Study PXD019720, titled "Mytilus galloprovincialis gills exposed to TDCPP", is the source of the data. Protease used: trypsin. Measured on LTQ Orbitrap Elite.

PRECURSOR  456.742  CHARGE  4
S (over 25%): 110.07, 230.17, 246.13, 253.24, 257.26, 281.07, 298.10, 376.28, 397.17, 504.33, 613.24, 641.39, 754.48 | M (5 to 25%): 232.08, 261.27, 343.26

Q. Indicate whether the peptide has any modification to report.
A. Yes. On the peptide: carbamidomethylation on C1, carbamidomethylation on C8 and a TMT 6/10/11-plex tag on K13.

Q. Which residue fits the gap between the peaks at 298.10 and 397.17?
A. The step is 99.07; valine (V) has residue mass 99.07 and matches it.

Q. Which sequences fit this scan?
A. C(+57.02)HVTDIAC(+57.02)LLHQK(+229.16)
Confidence: confident, 99%

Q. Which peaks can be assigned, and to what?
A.
613.24 b5+
298.10 b2+
504.33 y2+
641.39 y3+
376.28 y1+
754.48 y4+
230.17 intact tag
110.07 Imm-H
397.17 b3+
232.08 int(AC(+57.02))

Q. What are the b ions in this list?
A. b2, b3 and b5.

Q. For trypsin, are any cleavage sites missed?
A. No.